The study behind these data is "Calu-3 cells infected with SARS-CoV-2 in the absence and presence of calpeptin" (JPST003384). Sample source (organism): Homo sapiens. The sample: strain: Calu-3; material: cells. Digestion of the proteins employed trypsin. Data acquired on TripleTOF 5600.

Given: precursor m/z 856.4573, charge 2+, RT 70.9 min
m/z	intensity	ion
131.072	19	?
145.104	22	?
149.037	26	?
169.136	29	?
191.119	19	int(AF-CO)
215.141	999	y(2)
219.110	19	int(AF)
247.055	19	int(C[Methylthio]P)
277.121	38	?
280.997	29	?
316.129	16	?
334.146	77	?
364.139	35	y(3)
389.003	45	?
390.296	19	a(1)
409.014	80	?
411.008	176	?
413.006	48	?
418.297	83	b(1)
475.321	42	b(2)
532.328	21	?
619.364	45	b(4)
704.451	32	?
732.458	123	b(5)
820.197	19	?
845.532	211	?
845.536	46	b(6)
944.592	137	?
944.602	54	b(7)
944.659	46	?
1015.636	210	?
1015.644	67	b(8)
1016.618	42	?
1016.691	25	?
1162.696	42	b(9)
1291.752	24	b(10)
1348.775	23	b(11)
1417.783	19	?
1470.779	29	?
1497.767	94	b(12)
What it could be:
  [iTRAQ8plex]-LGGSLIVAFEGC[Methylthio]PV (confidence 99%)
Monoisotopic mass: 1710.8992 Da; Precursor error: +0.5 ppm; Intensity explained: 56%; Backbone bonds with an ion: 11 of 13; Protein match: Destrin (DSTN, P60981); Protein positions: 152-165; Organism: Homo sapiens; Observed mass: 1710.900 Da; Order taken from the database: G3-S4, P13-V14